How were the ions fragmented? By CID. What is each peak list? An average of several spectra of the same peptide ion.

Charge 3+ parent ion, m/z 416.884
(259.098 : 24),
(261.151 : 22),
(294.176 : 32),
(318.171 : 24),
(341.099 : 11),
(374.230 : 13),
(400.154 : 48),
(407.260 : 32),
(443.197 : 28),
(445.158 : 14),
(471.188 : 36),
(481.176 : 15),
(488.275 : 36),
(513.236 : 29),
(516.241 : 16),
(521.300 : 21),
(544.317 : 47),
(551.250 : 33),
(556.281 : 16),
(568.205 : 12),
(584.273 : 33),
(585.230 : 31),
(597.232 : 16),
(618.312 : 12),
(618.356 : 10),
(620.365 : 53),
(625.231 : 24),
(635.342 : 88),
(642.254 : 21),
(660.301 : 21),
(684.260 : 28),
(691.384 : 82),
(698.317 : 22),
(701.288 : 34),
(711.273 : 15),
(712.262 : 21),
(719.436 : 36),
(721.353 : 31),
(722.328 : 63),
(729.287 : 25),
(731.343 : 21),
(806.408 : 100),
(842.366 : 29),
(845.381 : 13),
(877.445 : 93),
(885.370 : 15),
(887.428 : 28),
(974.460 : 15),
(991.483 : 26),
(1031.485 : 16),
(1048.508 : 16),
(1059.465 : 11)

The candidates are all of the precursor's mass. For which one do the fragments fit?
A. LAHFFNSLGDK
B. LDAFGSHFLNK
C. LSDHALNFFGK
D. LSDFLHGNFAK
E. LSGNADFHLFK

Selected: E, LSGNADFHLFK. Matching the b and y ions to the spectrum gives 0 for A, 3 for B, 1 for C, 3 for D and 9 for E.

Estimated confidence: 99%
What each peak is: 259.098 is internal SGN; 294.176 is y2; 400.154 is internal DFH; 407.260 is y3; 471.188 is internal ADFH; 513.236 is internal DFHL; 516.241 is y9-17(2+); 544.317 is y4; 691.384 is y5; 806.408 is y6; 842.366 is b8; 877.445 is y7; 974.460 is y8-17; 991.483 is y8; 1031.485 is y9-17; 1048.508 is y9